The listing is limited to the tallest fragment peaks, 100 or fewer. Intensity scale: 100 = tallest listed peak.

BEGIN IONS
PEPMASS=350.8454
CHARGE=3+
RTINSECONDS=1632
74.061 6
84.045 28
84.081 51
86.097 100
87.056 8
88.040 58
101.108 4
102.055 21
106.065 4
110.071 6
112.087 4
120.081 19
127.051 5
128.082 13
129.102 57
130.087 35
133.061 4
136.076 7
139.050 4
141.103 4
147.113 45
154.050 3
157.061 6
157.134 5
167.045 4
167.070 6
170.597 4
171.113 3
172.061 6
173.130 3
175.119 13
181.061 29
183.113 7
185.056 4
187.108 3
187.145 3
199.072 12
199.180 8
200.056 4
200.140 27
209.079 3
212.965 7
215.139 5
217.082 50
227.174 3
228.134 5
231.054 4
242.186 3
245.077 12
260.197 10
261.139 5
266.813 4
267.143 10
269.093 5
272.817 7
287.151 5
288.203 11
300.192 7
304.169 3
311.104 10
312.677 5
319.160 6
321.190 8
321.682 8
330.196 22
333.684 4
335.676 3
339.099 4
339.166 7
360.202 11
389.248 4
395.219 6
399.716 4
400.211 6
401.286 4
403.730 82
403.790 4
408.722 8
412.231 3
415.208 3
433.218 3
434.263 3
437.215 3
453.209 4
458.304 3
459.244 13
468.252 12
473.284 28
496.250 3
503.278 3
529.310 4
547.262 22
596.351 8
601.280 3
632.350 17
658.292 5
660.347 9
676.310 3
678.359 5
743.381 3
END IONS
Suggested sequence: DEFRENLK, 99%
Mods: none; Chemical formula: C45H71N13O16; Calculated monoisotopic mass: 1049.5142 Da; Share of listed intensity explained: 63%; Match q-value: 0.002; Measured neutral mass: 1049.514 Da
Ion assignments: 74.061 -> y1(2+) | 84.045 -> E-18 immonium | 84.081 -> K-17 immonium | 86.097 -> L/I immonium | 87.056 -> N immonium | 88.040 -> a1 | 101.108 -> K immonium | 102.055 -> E immonium | 112.087 -> R-17 immonium | 120.081 -> F immonium | 129.102 -> y1-18 | 130.087 -> y1-17 | 147.113 -> y1 | 200.140 -> int. NL-28 | 217.082 -> a2 | 228.134 -> int. NL | 242.186 -> y2-18 | 245.077 -> b2 | 260.197 -> y2 | 321.190 -> y5-18(2+) | 321.682 -> y5-17(2+) | 330.196 -> y5(2+) | 395.219 -> y6-17(2+) | 403.730 -> y6(2+) | 415.208 -> int. EFR-18 | 433.218 -> int. EFR | 459.244 -> y7-18(2+) | 468.252 -> y7(2+) | 503.278 -> y4 | 547.262 -> int. FREN

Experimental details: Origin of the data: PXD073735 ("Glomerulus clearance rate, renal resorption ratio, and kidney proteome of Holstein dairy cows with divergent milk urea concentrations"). Organism: Bos taurus. Protein digestion was performed with trypsin. Acquisition instrument: Q Exactive HF.